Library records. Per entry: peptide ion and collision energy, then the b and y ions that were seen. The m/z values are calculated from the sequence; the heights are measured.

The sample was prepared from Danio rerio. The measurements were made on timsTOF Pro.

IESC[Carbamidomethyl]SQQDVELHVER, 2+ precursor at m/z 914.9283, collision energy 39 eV
243.134 52% "b2"
304.162 54% "y2"
330.166 68% "b3"
403.230 62% "y3"
490.197 29% "b4"
540.289 75% "y4"
577.229 57% "b5"
653.373 40% "y5"
705.287 61% "b6"
782.416 42% "y6"
833.346 24% "b7"
881.484 55% "y7"
948.373 46% "b8"
996.511 100% "y8"
1047.441 21% "b9"
1124.569 11% "y9"
1176.484 54% "b10"
1252.628 45% "y10"
1289.568 12% "b11"
1339.660 15% "y11"
1426.627 37% "b12"
1499.691 13% "y12"

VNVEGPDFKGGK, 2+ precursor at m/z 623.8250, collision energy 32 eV
204.134 33% "y2"
214.119 44% "b2"
313.187 33% "b3"
389.251 38% "y4"
442.230 54% "b4"
499.251 28% "b5"
536.319 66% "y5"
651.346 24% "y6"
711.331 12% "b7"
748.399 69% "y7"
805.420 100% "y8"
934.463 46% "y9"
1033.531 22% "y10"

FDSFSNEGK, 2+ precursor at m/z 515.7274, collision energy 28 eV
204.134 4% "y2"
263.103 27% "b2"
333.177 30% "y3"
350.135 29% "b3"
447.220 26% "y4"
497.203 22% "b4"
534.252 100% "y5"
681.320 27% "y6"
768.352 88% "y7"
883.379 32% "y8"

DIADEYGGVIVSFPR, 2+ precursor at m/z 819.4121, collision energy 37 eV
300.155 30% "b3"
415.182 26% "b4"
419.240 67% "y3"
506.272 14% "y4"
544.225 39% "b5"
605.341 100% "y5"
707.288 89% "b6"
718.425 44% "y6"
764.310 32% "b7"
817.493 64% "y7"
821.331 35% "b8"
874.515 11% "y8"
920.400 16% "b9"
931.536 48% "y9"
1033.484 11% "b10"
1094.599 54% "y10"
1132.552 45% "b11"
1219.584 11% "b12"
1223.642 39% "y11"
1338.669 12% "y12"

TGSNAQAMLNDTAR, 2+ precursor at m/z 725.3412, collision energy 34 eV
246.108 21% "b3"
347.204 52% "y3"
360.151 31% "b4"
431.188 73% "b5"
462.231 28% "y4"
559.247 73% "b6"
576.274 93% "y5"
630.284 28% "b7"
689.358 71% "y6"
761.325 34% "b8"
820.398 61% "y7"
874.409 5% "b9"
891.435 100% "y8"
988.452 9% "b10"
1019.494 20% "y9"
1090.531 22% "y10"
1103.479 25% "b11"
1204.574 14% "y11"
1348.627 14% "y13"

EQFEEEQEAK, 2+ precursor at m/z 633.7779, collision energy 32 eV
218.150 76% "y2"
258.108 81% "b2"
347.193 51% "y3"
405.177 65% "b3"
475.251 39% "y4"
534.219 67% "b4"
604.294 71% "y5"
663.262 39% "b5"
733.336 100% "y6"
792.305 11% "b6"
862.379 61% "y7"
1009.447 77% "y8"

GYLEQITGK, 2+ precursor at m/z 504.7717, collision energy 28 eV
221.092 50% "b2"
305.182 100% "y3"
334.176 100% "b3"
418.266 66% "y4"
546.325 34% "y5"
675.367 43% "y6"
704.361 45% "b6"
788.451 80% "y7"

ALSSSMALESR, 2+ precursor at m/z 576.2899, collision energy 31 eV
391.194 96% "y3"
504.278 64% "y4"
575.315 85% "y5"
577.265 64% "b6"
706.355 19% "y6"
793.387 21% "y7"
890.429 81% "b9"
967.451 100% "y9"
1080.535 19% "y10"